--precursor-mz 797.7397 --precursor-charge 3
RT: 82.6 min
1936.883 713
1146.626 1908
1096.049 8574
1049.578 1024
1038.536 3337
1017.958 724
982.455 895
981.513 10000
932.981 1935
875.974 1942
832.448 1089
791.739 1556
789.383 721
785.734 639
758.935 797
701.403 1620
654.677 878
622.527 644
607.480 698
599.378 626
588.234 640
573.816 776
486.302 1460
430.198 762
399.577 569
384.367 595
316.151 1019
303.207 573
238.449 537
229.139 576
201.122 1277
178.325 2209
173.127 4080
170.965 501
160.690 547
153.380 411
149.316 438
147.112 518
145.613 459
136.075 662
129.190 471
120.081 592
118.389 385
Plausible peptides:
* SIDNPNSFDRVPTYWLPTIR (prob. 99%)
Elemental formula: C109H163N29O32 | Error: -1.9 ppm | Intensity explained: 73% | Backbone bonds with an ion: 11 of 19 | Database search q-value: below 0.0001 | Residues whose order the peaks leave open: S1-I2, F8-D9, R10-V11, T13-W15, P17-R20
Peaks accounted for:
1936.883 713 "unassigned"
1146.626 1908 "y9+"
1096.049 8574 "y18++"
1049.578 1024 "y8+"
1038.536 3337 "y17++"
1017.958 724 "unassigned"
982.455 895 "unassigned"
981.513 10000 "y16++"
932.981 1935 "y15++"
875.974 1942 "y14++"
832.448 1089 "y13++"
791.739 1556 "prec-H2O+++"
789.383 721 "unassigned"
785.734 639 "unassigned"
758.935 797 "unassigned"
701.403 1620 "y11++"
654.677 878 "unassigned"
622.527 644 "unassigned"
607.480 698 "unassigned"
599.378 626 "y5+"
588.234 640 "unassigned"
573.816 776 "y9++"
486.302 1460 "y4+"
430.198 762 "b4+"
399.577 569 "unassigned"
384.367 595 "unassigned"
316.151 1019 "b3+"
303.207 573 "unassigned"
238.449 537 "unassigned"
229.139 576 "unassigned"
201.122 1277 "b2+"
178.325 2209 "unassigned"
173.127 4080 "a2+"
170.965 501 "unassigned"
160.690 547 "unassigned"
153.380 411 "unassigned"
149.316 438 "unassigned"
147.112 518 "unassigned"
145.613 459 "unassigned"
136.075 662 "immonium Y"
129.190 471 "unassigned"
120.081 592 "immonium F"
118.389 385 "unassigned"

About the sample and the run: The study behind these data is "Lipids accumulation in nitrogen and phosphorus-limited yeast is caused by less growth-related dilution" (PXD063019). The study covers Yarrowia lipolytica and Rhodotorula toruloides. Peptides were generated by digestion with trypsin. The experiment used HCD for fragmentation.